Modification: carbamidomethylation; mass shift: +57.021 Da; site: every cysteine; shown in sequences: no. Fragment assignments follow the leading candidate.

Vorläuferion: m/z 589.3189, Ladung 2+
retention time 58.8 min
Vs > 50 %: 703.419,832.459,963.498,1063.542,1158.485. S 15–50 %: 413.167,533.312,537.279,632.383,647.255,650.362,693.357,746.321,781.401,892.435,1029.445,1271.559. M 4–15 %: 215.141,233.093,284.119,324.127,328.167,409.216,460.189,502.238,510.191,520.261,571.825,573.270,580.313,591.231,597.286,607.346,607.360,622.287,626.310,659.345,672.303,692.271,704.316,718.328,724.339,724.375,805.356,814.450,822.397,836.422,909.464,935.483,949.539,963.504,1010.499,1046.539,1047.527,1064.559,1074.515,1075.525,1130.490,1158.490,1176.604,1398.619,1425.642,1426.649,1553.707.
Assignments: 533.312 y4 | 632.383 y5 +V | 703.419 y6 +A | 832.459 y7 +E | 963.498 y8 +M | 1064.559 y9 +T | 215.141 b2 +LT | 805.356 b7 | 814.450 y7-H2O | 1046.539 y9-H2O | 1047.527 y9-NH3 | 328.167 b3-H2O | 580.313 precursor-H2O++ | 460.189 internal EAVC
Top candidate: LTMEAVCILK
Confidence: 0.99
Modified residues: only the fixed ones | Elemental formula: C51H92N12O15S2 | Measured neutral mass: 1176.623 Da

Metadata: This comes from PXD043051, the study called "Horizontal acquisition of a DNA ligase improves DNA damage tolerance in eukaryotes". The sample originates from Adineta vaga. Sample conditions: material: whole animal soluble protein extract. For digestion, trypsin was used. The instrument was timsTOF Pro.